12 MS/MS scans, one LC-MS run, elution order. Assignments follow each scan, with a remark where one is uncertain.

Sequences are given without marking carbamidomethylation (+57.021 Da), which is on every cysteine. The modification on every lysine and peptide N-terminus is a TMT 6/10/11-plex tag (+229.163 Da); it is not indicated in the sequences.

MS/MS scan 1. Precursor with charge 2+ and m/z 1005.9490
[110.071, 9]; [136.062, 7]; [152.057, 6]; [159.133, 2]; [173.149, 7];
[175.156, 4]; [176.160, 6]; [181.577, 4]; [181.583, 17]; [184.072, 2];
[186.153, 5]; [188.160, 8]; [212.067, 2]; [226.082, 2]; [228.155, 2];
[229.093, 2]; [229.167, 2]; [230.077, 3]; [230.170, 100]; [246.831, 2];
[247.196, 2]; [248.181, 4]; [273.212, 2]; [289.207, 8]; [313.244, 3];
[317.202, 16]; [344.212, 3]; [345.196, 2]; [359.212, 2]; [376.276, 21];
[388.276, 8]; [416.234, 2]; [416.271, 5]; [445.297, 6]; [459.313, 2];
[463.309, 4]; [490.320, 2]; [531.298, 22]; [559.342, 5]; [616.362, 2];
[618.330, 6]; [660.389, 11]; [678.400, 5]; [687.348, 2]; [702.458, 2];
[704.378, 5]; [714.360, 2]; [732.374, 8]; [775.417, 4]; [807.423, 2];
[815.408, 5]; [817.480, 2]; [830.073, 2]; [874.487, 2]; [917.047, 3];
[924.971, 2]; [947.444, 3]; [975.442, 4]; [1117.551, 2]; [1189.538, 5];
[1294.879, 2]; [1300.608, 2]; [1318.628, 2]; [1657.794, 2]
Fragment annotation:
y1 +K: 376.28
b1 +S: 317.20
b2 +V: 416.27
b3 +D: 531.30
b4 +S: 618.33
b5 +N: 732.37
y2-H3PO4: 445.30
y3-H3PO4: 559.34
y4-H3PO4: 660.39
y5-H3PO4: 775.42
y6-H3PO4: 874.49
b5-H2O: 714.36
b6-CH4SO: 815.41
b7-CH4SO: 975.44
b9-CH4SO: 1189.54
a1: 289.21
a2: 388.28
a5: 704.38
intact tag: 230.17
Sequence: SVDSNM(+15.99)CVDTNS(+79.97)K (favoured) / SVDSNM(+15.99)CVDT(+79.97)NSK (outside chance)
The fragments leave the site open.
From protein: Uncharacterized protein (PF3D7_0924400, Q8I2R3) | Neutral mass: 2009.883 Da

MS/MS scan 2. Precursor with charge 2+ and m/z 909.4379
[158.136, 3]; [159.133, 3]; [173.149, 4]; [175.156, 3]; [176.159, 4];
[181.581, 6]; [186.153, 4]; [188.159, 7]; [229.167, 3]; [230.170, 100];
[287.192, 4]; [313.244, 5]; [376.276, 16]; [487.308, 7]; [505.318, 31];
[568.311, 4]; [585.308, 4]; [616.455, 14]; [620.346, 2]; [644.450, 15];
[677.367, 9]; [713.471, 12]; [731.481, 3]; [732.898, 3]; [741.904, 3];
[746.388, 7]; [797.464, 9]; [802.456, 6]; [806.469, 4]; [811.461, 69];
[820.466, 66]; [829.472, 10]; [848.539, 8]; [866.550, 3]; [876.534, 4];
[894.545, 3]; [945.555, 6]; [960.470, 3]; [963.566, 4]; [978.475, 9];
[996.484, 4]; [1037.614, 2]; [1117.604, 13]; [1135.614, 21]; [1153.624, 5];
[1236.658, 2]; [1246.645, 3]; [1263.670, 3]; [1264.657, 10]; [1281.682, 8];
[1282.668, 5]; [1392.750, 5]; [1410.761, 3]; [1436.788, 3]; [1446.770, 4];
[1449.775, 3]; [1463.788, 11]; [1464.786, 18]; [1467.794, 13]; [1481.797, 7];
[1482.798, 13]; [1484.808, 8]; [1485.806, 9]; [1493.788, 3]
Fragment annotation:
y1 +K: 376.28
y2 +E: 505.32
y3 +D: 620.35
y4 +G: 677.37
b1 +G: 287.19
b2 +K: 644.45
y2-H2O: 487.31
y5-H3PO4: 746.39
b3-H3PO4: 713.47
b4-H3PO4: 876.53
a2: 616.46
intact tag: 230.17
Sequence: GKS(+79.97)YS(+79.97)GDEK (favoured) / GKSY(+79.97)S(+79.97)GDEK (outside chance)
The fragments leave the site open.
From protein: Trophozoite exported protein 1 (TEX1, Q6LFN2) | Neutral mass: 1816.861 Da

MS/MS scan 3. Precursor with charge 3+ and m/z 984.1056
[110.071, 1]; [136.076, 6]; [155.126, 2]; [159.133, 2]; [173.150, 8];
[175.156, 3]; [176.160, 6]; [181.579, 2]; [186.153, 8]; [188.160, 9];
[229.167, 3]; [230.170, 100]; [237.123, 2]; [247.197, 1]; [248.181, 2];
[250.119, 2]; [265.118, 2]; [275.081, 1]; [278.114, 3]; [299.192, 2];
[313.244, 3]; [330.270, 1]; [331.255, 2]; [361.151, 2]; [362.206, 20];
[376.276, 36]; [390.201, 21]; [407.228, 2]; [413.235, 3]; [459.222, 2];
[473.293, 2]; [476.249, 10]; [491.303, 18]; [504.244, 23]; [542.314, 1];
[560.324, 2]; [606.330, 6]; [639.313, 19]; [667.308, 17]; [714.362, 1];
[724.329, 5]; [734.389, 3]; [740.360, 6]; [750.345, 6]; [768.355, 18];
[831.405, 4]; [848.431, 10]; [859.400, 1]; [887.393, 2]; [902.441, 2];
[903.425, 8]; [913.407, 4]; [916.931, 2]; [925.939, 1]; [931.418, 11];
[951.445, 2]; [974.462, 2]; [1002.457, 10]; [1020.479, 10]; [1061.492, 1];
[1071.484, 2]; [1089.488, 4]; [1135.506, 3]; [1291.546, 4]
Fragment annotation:
y1 +K: 376.28
y2 +D: 491.30
y3 +D: 606.33
y4 +Q: 734.39
y5 +N: 848.43
y7 +GD: 1020.48
y8 +D: 1135.51
b1 +C: 390.20
b2 +N: 504.24
b3 +Y: 667.31
b4 +T: 768.36
b5 +Y: 931.42
b6 +A: 1002.46
b7 +S: 1089.49
b9 +SD: 1291.55
y2-H2O: 473.29
y5-NH3: 831.41
y13-H3PO4 2+: 925.94
b4-H2O: 750.35
b5-H2O: 913.41
b7-H2O: 1071.48
b12-H3PO4 2+: 916.93
a1: 362.21
a2: 476.25
a3: 639.31
a4: 740.36
a5: 903.43
a6: 974.46
a7: 1061.49
precursor-H3PO4 3+: 951.45
int. YT-CO: 237.12
int. NY-CO: 250.12
int. YT: 265.12
int. NY: 278.11
Y immonium: 136.08
intact tag: 230.17
Sequence: CNYTYASSDS(+79.97)KDGDNQDDK (favoured) / CNYTYASS(+79.97)DSKDGDNQDDK (outside chance)
The fragments leave the site open.
From protein: Oxidation resistance protein 1 (PF3D7_1344100, C0H5G9) | Neutral mass: 2949.295 Da

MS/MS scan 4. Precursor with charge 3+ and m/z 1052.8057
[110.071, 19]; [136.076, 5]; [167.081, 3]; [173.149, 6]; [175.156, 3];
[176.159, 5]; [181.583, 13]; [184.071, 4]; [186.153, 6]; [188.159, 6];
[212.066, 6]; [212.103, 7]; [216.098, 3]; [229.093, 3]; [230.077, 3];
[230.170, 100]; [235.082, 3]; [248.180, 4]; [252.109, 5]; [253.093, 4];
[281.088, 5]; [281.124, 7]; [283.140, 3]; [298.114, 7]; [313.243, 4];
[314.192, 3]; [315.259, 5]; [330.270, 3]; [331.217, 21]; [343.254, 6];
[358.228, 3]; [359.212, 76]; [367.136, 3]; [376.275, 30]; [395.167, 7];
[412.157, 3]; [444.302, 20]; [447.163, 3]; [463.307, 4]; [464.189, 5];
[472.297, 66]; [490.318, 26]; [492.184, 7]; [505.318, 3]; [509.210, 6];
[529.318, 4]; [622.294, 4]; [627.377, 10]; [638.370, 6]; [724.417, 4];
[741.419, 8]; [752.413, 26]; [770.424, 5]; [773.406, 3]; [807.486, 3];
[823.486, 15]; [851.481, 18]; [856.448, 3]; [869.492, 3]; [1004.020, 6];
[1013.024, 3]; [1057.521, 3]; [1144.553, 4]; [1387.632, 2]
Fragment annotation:
y1 +K: 376.28
y2 +N: 490.32
y3 +H: 627.38
y3 2+: 314.19
y4 +N: 741.42
y5 +D: 856.45
y7 +SN: 1057.52
y8 +S: 1144.55
y10 +NE: 1387.63
b1 +E: 359.21
b2 +I: 472.30
b5 +PSN: 770.42
b6 +V: 869.49
b4-H2O: 638.37
b5-H2O: 752.41
b6-H2O: 851.48
a1: 331.22
a2: 444.30
int. PN: 212.10
int. NN: 229.09
int. ND: 230.08
int. NH: 252.11
int. DNH: 367.14
H immonium: 110.07
intact tag: 230.17
Sequence: EIPSNVPNS(+79.97)NNLT(+79.97)NESSNDNHNK (probable)
Calculated mass: 3155.3964 Da | Precursor mass error: -0.3 ppm | Bonds covered: 12 of 22 | From protein: Uncharacterized protein (PF3D7_1021700, Q8IJI6) | Neutral mass: 3155.395 Da

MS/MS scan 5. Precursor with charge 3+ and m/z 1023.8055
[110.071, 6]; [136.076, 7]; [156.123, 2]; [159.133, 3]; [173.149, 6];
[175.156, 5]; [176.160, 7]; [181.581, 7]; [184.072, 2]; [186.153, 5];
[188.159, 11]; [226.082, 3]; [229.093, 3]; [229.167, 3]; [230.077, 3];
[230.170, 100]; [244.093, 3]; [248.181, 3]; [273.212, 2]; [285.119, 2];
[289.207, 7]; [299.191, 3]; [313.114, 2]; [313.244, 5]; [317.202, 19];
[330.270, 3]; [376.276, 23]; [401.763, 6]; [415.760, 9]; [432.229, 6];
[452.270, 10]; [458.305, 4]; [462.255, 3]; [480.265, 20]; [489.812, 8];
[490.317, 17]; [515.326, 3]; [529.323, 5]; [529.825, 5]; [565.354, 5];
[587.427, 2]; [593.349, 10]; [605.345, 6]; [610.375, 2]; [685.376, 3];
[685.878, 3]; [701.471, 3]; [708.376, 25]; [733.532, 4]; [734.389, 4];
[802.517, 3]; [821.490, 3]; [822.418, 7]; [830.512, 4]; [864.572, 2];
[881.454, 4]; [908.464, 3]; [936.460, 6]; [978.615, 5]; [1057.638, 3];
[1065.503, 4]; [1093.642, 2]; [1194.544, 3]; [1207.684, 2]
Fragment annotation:
y1 +K: 376.28
y2 +N: 490.32
y3 +D: 605.35
y4 +E: 734.39
y5 +F: 881.45
b1 +K: 587.43
b2 +N: 701.47
b3 +E: 830.51
b3 2+: 415.76
b5 +IN: 1057.64
b5 2+: 529.32
y5-H2O 2+: 432.23
b8-H2O 2+: 708.38
a3: 802.52
intact tag: 230.17
b5 2+ isotope: 529.83
Sequence: KNEINM(+15.99)NDQDS(+79.97)DETFEDNK (favoured) / KNEINM(+15.99)NDQDSDET(+79.97)FEDNK (outside chance)
The fragments leave the site open.
From protein: Uncharacterized protein (PF3D7_0820300, Q8IB38) | Neutral mass: 3068.395 Da

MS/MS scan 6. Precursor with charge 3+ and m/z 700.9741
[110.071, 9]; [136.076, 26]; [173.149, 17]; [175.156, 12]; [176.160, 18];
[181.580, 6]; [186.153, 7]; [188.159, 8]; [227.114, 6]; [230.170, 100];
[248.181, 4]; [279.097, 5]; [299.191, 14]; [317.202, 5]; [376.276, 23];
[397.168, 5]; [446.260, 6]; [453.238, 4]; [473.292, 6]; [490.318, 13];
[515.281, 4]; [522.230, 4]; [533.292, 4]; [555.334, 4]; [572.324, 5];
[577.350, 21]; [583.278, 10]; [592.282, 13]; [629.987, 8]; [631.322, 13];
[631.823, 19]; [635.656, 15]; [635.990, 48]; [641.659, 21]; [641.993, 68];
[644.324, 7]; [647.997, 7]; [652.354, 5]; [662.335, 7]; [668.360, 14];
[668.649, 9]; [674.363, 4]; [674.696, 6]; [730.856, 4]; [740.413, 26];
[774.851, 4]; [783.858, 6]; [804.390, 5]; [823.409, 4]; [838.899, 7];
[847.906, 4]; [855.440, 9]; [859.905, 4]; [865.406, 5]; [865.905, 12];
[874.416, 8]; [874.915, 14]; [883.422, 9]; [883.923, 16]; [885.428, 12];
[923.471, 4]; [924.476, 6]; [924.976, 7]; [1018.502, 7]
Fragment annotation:
y1 +K: 376.28
y2 +N: 490.32
y3 +S: 577.35
y4 +Y: 740.41
y5 +D: 855.44
y6 +Y: 1018.50
b1 +S(+79.97): 397.17
y2-NH3: 473.29
b2-H3PO4: 446.26
b3-H3PO4: 533.29
b4-H3PO4: 662.34
Y immonium: 136.08
intact tag: 230.17
Sequence: S(+79.97)FSES(+79.97)RYDYSNK (uncertain) / S(+79.97)FSESRY(+79.97)DYSNK (outside chance) / SFS(+79.97)ES(+79.97)RYDYSNK (outside chance) / SFS(+79.97)ESRY(+79.97)DYSNK (outside chance)
The fragments leave the site open.
From protein: peptidylprolyl isomerase (PF3D7_0812500, Q8IAW1) | Neutral mass: 2099.900 Da

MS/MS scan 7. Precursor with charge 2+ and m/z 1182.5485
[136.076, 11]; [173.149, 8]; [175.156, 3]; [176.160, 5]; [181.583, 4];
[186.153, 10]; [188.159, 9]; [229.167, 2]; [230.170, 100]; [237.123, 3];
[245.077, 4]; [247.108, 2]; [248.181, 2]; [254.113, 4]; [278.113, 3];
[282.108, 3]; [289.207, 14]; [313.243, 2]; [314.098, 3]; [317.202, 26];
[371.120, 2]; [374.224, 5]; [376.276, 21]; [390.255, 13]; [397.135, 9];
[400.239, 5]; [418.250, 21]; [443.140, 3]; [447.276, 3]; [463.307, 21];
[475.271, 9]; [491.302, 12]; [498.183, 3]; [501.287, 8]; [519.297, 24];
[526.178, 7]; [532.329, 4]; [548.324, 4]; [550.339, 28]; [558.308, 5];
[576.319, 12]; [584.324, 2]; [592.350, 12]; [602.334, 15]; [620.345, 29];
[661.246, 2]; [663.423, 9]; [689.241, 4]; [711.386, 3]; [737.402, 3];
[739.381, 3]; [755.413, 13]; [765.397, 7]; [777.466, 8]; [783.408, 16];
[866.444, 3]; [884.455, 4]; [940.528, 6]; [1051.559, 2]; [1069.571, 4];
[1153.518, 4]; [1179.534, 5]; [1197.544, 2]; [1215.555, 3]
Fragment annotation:
y1 +K: 376.28
y2 +S: 463.31
y3 +S: 550.34
y4 +I: 663.42
y5 +N: 777.47
y6 +Y: 940.53
y7 +E: 1069.57
b1 +S: 317.20
b2 +T: 418.25
b3 +T: 519.30
b4 +T: 620.35
b5 +Y: 783.41
b6 +T: 884.46
y3-H2O: 532.33
y7-H2O: 1051.56
b2-H2O: 400.24
b3-H2O: 501.29
b4-H2O: 602.33
b5-H2O: 765.40
b6-H2O: 866.44
b9-H3PO4: 1197.54
a1: 289.21
a2: 390.26
a3: 491.30
a4: 592.35
a5: 755.41
int. ED: 245.08
int. YN: 278.11
Y immonium: 136.08
intact tag: 230.17
Sequence: STTTYTS(+79.97)EDEYNISSK (probable)
Calculated mass: 2363.0823 Da | Precursor mass error: +0.1 ppm | Bonds covered: 13 of 15 | From protein: Ribosome quality control complex subunit 2 (PF3D7_1202600, A0A144A0J9) | Neutral mass: 2363.082 Da

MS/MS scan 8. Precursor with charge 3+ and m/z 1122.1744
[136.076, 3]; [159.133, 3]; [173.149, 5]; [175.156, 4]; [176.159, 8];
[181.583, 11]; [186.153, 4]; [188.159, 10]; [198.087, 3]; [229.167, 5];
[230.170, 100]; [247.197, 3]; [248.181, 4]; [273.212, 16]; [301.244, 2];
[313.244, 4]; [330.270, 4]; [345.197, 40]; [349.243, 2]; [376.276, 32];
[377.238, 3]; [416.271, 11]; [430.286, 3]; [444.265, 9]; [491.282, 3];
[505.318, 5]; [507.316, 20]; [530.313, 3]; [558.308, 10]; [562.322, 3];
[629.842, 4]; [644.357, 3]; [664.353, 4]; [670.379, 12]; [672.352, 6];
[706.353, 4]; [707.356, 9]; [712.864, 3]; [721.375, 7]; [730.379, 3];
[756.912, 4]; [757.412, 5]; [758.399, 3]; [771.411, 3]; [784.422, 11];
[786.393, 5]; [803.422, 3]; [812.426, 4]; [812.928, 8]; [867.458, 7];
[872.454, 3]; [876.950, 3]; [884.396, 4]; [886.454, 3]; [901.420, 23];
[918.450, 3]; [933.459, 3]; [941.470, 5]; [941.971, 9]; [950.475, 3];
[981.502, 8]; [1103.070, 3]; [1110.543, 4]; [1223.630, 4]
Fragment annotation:
y1 +K: 376.28
y2 +M: 507.32
y3 +Y: 670.38
y4 +N: 784.42
b1 +D: 345.20
b2 +V: 444.27
b3 +N: 558.31
b4 +N: 672.35
b5 +N: 786.39
b6 +D: 901.42
b7 2+ +K: 629.84
y5-CH4SO: 867.46
y6-CH4SO: 981.50
y7-CH4SO: 1110.54
y8-CH4SO: 1223.63
b6-NH3: 884.40
b8-H3PO4 2+: 664.35
b9-H3PO4 2+: 721.38
a2: 416.27
a3: 530.31
a4: 644.36
a5: 758.40
Y immonium: 136.08
intact tag: 230.17
Sequence: DVNNNDKS(+79.97)NVT(+79.97)EELENM(+15.99)NYMK (secure)
Calculated mass: 3363.5010 Da | Precursor mass error: +0.1 ppm | Bonds covered: 11 of 20 | From protein: Myosin E, putative (PF3D7_0613900, C6KSY1) | Neutral mass: 3363.501 Da

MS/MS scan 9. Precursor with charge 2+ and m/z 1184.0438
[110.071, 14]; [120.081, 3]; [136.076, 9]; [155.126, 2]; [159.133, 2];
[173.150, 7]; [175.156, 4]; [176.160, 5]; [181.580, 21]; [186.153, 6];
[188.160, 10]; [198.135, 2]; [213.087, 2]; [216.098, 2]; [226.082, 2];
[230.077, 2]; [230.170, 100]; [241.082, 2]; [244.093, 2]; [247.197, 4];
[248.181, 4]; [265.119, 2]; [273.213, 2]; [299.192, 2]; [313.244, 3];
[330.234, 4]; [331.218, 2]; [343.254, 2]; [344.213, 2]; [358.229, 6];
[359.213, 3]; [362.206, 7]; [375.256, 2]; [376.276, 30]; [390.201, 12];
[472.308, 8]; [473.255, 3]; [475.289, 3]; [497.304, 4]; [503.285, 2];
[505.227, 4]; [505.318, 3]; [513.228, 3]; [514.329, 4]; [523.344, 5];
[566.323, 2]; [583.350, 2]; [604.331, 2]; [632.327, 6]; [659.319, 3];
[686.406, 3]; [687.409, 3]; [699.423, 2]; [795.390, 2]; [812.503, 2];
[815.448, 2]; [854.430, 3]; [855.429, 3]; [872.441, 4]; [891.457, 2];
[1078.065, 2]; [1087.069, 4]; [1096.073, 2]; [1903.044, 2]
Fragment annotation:
y1 +K: 376.28
y2 +F: 523.34
y3 +Y: 686.41
y4 +E: 815.45
b1 +Q: 358.23
b2 +R: 514.33
b2-NH3: 497.30
b3-H3PO4: 583.35
a1: 330.23
F immonium: 120.08
Y immonium: 136.08
intact tag: 230.17
Sequence: QRS(+79.97)SS(+79.97)DFIQNEYFK (uncertain) / QRS(+79.97)S(+79.97)SDFIQNEYFK (outside chance) / QRSS(+79.97)S(+79.97)DFIQNEYFK (outside chance)
The fragments leave the site open.
From protein: Vacuolar protein sorting-associated protein 9, putative (PF3D7_0815800, Q8IAZ5) | Neutral mass: 2366.073 Da

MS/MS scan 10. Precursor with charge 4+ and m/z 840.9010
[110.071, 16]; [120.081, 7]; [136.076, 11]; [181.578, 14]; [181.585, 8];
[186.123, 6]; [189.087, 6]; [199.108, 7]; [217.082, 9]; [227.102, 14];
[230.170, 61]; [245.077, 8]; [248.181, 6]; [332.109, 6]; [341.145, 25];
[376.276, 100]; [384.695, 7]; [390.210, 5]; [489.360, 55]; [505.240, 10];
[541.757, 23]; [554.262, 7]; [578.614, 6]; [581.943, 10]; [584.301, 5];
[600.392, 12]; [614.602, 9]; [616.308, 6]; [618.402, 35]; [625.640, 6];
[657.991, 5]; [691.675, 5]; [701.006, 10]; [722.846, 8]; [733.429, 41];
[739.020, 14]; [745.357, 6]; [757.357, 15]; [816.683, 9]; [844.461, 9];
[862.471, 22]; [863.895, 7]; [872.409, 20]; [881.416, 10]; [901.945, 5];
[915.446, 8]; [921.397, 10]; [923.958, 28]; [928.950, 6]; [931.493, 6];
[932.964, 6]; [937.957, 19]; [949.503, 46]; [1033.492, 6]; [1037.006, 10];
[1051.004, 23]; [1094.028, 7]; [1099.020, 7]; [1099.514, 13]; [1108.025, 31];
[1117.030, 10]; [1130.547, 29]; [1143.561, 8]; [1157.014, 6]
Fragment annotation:
y1 +K: 376.28
y2 +I: 489.36
y3 +E: 618.40
y4 +D: 733.43
y5 +E: 862.47
y6 +S: 949.50
y15 2+: 1037.01
y15 3+: 691.68
b9 2+: 722.85
b16 2+: 1157.01
y3-H2O: 600.39
y5-H2O: 844.46
y6-H2O: 931.49
b7-H2O 2+: 554.26
b10-H3PO4 2+: 757.36
b12-H3PO4 2+: 881.42
b12-H2O 2+: 921.40
b13-H3PO4 2+: 937.96
b15-H3PO4 2+: 1051.00
b16-H3PO4 2+: 1108.03
int. ES-CO: 189.09
int. PE-CO: 199.11
int. ES: 217.08
int. PE: 227.10
int. ED: 245.08
int. SED: 332.11
int. PEN: 341.15
F immonium: 120.08
Y immonium: 136.08
intact tag: 230.17
Sequence: ERCESSFYRS(+79.97)FTLPENVSEDEIK (uncertain) / ERCES(+79.97)SFYRSFTLPENVSEDEIK (outside chance) / ERCESS(+79.97)FYRSFTLPENVSEDEIK (outside chance)
The fragments leave the site open.
From protein: Small heat shock protein, putative (PF3D7_1304500, Q8IES0) | Neutral mass: 3359.575 Da

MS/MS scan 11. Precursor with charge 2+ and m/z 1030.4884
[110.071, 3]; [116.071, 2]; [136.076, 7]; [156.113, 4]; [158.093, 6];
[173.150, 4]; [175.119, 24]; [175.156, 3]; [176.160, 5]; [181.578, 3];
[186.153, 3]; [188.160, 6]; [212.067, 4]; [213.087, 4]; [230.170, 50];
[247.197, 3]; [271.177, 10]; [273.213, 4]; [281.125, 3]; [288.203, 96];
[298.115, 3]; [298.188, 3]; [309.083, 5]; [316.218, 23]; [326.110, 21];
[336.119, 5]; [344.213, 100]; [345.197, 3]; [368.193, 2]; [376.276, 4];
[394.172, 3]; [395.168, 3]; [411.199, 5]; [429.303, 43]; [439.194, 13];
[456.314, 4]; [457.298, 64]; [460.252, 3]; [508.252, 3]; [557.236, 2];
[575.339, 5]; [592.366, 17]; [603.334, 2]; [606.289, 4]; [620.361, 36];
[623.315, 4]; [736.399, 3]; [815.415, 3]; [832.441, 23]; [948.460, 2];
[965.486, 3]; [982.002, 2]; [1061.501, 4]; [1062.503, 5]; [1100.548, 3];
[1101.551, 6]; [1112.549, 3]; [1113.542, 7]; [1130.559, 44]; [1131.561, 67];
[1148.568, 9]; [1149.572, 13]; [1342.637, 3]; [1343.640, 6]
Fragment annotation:
y1 +R: 175.12
y2 +L: 288.20
y4 +GD: 460.25
y5 +Y: 623.32
y6 +L: 736.40
b1 +N: 344.21
b2 +L: 457.30
b3 +Y: 620.36
b5 +PD: 832.44
y1-NH3: 158.09
y2-NH3: 271.18
y5-NH3: 606.29
y9-H2O 2+: 557.24
y10-H3PO4: 1130.56
y12-H3PO4: 1342.64
b3-NH3: 603.33
b5-NH3: 815.42
b8-H3PO4: 1112.55
a1: 316.22
a2: 429.30
a3: 592.37
int. PD: 213.09
int. YGD: 336.12
Y immonium: 136.08
intact tag: 230.17
Sequence: NLYPDPS(+79.97)NNLYGDLR (secure)
Calculated mass: 2058.9615 Da | Precursor mass error: +0.4 ppm | Bonds covered: 9 of 14 | From protein: Coronin (PF3D7_1251200, Q8I4S2) | Neutral mass: 2058.962 Da

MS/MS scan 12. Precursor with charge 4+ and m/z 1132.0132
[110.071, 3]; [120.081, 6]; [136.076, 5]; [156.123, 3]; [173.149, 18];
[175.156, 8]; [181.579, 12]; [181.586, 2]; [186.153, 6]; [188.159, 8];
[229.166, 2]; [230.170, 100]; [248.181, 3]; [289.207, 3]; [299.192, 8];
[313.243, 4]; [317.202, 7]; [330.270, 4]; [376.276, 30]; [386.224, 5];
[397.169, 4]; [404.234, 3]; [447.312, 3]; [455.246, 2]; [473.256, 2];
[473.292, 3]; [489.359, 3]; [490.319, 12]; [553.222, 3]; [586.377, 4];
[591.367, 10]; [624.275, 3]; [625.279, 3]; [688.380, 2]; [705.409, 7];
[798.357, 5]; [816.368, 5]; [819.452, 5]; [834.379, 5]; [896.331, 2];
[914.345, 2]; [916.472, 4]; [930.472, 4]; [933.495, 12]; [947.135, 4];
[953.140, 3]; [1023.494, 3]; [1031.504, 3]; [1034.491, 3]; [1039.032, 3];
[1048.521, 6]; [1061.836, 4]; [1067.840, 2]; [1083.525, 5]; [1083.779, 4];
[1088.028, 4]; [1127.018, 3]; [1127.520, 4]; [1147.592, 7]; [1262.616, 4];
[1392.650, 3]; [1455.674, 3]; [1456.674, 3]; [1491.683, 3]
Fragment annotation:
y1 +K: 376.28
y2 +N: 490.32
y3 +T: 591.37
y4 +N: 705.41
y5 +N: 819.45
y6 +N: 933.50
y7 +D: 1048.52
y8 +V: 1147.59
y9 +D: 1262.62
y11 +ND: 1491.68
y14 2+ +KLD: 1039.03
b1 +S: 317.20
b2 +S: 404.23
b6: 914.35
y2-NH3: 473.29
y4-NH3: 688.38
y6-NH3: 916.47
y7-NH3: 1031.50
y15-NH3 2+: 1088.03
b2-H2O: 386.22
b3-H3PO4: 473.26
b3-H2O: 553.22
b6-H3PO4: 816.37
b6-H2O: 896.33
a1: 289.21
precursor-H2O 4+: 1127.52
int. IDK: 586.38
F immonium: 120.08
Y immonium: 136.08
intact tag: 230.17
Sequence: SSS(+79.97)NNDYS(+79.97)FESTIRNEIDKLDNDDVDNNNTNK (outside chance) / SSS(+79.97)NNDYSFES(+79.97)TIRNEIDKLDNDDVDNNNTNK (outside chance) / SSS(+79.97)NNDYSFEST(+79.97)IRNEIDKLDNDDVDNNNTNK (outside chance) / S(+79.97)SSNNDYS(+79.97)FESTIRNEIDKLDNDDVDNNNTNK (outside chance)
The fragments leave the site open.
Neutral mass: 4524.024 Da

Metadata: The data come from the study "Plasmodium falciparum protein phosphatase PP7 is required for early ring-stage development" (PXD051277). Species sampled: Plasmodium falciparum 3D7. enzyme=trypsin. Note that the data were acquired on Orbitrap Eclipse with HCD fragmentation.